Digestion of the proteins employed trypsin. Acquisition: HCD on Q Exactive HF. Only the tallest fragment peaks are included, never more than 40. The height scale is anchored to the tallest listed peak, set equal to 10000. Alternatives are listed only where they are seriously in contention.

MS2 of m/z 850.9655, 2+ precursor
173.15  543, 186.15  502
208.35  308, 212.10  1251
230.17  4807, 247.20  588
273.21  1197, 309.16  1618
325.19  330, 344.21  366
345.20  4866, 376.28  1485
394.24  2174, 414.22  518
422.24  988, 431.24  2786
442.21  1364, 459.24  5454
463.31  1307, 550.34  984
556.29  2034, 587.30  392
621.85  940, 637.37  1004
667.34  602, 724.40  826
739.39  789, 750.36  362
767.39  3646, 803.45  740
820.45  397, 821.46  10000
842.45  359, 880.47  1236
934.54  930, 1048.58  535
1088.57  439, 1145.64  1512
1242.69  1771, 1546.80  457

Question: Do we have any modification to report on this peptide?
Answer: Yes, the peptide bears a TMT 6/10/11-plex tag on the N-terminus and a TMT 6/10/11-plex tag on K12.

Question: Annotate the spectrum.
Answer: y1 = 376.28, y2 = 463.31, y3 = 550.34, y4 = 637.37, y5 = 724.40, y6 = 821.46, y7 = 934.54, y8 = 1048.58, y9 = 1145.64, y10 = 1242.69, y10++ = 621.85, b1 = 345.20, b2 = 459.24, b3 = 556.29, b5 = 767.39, b6 = 880.47, y6-H2O = 803.45, b2-NH3 = 442.21, b5-NH3 = 750.36, a2 = 431.24, a5 = 739.39, precursor-NH3++ = 842.45, int(NP) = 212.10, int(NPP) = 309.16, int(PNI) = 325.19, int(PPNI) = 422.24, cleaved tag = 230.17

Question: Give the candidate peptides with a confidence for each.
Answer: (+229.16)-DNPPNIPSSSSK(+229.16) [99%]

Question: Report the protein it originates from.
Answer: Mitochondrial inner membrane protein OXA1L (OXA1L, Q15070), residues 412 to 423.

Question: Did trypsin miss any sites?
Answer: Zero missed sites.